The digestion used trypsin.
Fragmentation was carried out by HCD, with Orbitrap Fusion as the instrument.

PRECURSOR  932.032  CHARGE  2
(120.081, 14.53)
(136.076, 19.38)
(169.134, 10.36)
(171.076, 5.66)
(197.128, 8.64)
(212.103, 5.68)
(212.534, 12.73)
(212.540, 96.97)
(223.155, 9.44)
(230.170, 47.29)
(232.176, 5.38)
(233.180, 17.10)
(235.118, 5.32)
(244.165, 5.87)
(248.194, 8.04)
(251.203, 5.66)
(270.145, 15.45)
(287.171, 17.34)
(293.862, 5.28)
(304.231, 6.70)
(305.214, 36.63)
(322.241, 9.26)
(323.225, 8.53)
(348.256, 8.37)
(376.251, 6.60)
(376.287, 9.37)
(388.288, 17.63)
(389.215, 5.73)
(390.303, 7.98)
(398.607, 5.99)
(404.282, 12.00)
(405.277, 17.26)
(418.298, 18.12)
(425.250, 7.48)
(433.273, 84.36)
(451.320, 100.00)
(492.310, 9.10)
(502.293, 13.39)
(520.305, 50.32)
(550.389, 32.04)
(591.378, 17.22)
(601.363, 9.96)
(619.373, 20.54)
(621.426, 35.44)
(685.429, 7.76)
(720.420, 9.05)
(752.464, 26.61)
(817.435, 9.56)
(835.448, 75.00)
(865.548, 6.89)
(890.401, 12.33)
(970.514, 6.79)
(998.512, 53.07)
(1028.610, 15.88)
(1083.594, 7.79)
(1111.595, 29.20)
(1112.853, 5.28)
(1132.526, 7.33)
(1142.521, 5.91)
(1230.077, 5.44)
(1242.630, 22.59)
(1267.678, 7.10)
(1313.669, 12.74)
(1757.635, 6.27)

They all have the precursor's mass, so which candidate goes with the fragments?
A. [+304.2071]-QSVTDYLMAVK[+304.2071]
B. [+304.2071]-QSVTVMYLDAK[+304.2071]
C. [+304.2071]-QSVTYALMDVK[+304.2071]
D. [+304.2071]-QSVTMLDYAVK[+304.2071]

Candidate A, [+304.2071]-QSVTDYLMAVK[+304.2071].

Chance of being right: 99%
Peak labels:
* 136.076 = imm. Y
* 305.214 = whole tag
* 405.277 = a1
* 433.273 = b1
* 451.320 = y1
* 492.310 = a2
* 502.293 = b2-18
* 520.305 = b2
* 550.389 = y2
* 591.378 = a3
* 601.363 = b3-18
* 619.373 = b3
* 621.426 = y3
* 720.420 = b4
* 752.464 = y4
* 817.435 = b5-18
* 835.448 = b5
* 865.548 = y5
* 970.514 = a6
* 998.512 = b6
* 1028.610 = y6
* 1083.594 = a7
* 1111.595 = b7
* 1242.630 = b8
* 1313.669 = b9